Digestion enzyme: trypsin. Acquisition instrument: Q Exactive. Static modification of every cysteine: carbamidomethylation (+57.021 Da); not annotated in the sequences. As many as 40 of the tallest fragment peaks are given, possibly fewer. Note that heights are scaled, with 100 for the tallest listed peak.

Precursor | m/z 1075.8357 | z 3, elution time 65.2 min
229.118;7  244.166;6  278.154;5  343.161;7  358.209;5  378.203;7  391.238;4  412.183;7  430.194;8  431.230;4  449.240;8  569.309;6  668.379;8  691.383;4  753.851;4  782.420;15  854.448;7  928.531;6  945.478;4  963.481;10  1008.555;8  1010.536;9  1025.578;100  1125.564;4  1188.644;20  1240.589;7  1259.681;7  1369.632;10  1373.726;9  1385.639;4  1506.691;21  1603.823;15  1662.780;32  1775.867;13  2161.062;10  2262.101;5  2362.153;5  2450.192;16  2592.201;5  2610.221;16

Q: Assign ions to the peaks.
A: y2 +MK 278.154; y3 +I 391.238; y6 +TAQ 691.383; y7 +Y 854.448; y9 +GV 1010.536; y10 +S[Formyl] 1125.564; y11 +D 1240.589; y12 +E 1369.632; y13 +H 1506.691; y13++ 753.851; y15 +GV 1662.780; y16 +I 1775.867; y20 2161.062; y21 +T 2262.101; y23 +ST 2450.192; y24 +C 2610.221; b2 +DI 229.118; b3 +N 343.161; b4 +S 430.194; y24-H2O 2592.201; b4-H2O 412.183

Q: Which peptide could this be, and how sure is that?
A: {"DINSWCSTTGNTLIGVHEDS[Formyl]GVYTAQIMK": "90%"}

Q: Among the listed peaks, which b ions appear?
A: b2, b3 and b4.

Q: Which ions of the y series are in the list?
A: y2, y3, y6, y7, y9, y10, y11, y12, y13, y15, y16, y20, y21, y23 and y24.

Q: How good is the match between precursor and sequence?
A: Referenced to the computed m/z of 1075.8324, the error is +3.0 ppm.

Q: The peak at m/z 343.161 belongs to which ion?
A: The annotation at m/z 343.161 is b3, which stands for the first 3 residues (DIN), charge 1+.